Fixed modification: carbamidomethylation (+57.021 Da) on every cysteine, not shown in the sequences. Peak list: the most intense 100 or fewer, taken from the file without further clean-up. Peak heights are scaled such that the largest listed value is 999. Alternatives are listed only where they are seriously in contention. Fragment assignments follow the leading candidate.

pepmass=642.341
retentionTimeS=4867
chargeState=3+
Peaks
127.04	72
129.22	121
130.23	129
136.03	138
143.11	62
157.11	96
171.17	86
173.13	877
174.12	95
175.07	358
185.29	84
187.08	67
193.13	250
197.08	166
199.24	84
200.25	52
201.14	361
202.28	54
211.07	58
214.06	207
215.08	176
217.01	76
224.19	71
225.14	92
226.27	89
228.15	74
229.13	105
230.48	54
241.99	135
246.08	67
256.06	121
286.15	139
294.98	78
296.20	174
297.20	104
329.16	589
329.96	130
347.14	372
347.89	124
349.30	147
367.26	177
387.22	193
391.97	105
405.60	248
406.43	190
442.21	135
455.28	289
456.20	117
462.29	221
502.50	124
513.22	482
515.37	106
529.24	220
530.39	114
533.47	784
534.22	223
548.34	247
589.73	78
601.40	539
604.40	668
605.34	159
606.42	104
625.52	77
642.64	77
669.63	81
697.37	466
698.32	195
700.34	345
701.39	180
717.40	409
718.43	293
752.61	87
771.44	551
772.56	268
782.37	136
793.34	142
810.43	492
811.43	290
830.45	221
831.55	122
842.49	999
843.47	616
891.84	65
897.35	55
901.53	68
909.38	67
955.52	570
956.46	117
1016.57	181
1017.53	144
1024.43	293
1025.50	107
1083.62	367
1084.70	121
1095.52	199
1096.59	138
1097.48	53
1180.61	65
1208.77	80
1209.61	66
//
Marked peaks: 175.07 y(1) +R, 246.08 y(2) +A, 347.14 y(3) +T, 462.29 y(4) +D, 533.47 y(5) +A, 604.40 y(6) +A, 717.40 y(7) +L, 830.45 y(8) +L, 901.53 y(9) +A, 1016.57 y(10) +D, 143.11 b(3)++ +ARG, 529.24 b(5) +ED, 697.37 b(7) +PA, 349.30 b(7)++, 810.43 b(8) +L, 909.38 b(9) +V, 455.28 b(9)++, 1024.43 b(10) +D, 513.22 b(10)++, 1095.52 b(11) +A, 548.34 b(11)++, 1208.77 b(12) +L, 157.11 y(1)-H2O, 229.13 y(2)-NH3, 515.37 y(5)-H2O, 211.07 b(2)-NH3, 793.34 b(8)-NH3, 605.34 y(6) M+1, 698.32 b(7) M+1, 811.43 b(8) M+1, 831.55 y(8) M+1, 1017.53 y(10) M+1, 1025.50 b(10) M+1, 1096.59 b(11) M+1, 1209.61 b(12) M+1
Best candidate: ARGEDPALVDALLAADTAR [very high, 99%]
Modifications: none
Chemical formula: C81H137N25O29
Protein match: Serine--tRNA ligase (serS, A0R638)
Neutral mass: 1924.001 Da
Order taken from the database: A1-G3, E4-D5, P6-A7

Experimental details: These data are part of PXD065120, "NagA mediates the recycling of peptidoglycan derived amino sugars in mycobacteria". The biological material was derived from Mycolicibacterium smegmatis. Experimental condition: material: whole cells; medium: Middlebrook 7H9; time: mid-exponential phase (OD600 0.8); genotype: nagA deletion mutant. Protease for the digest: trypsin. Run on Orbitrap Fusion. Fragments were measured at unit resolution, so match them within 0.5 m/z.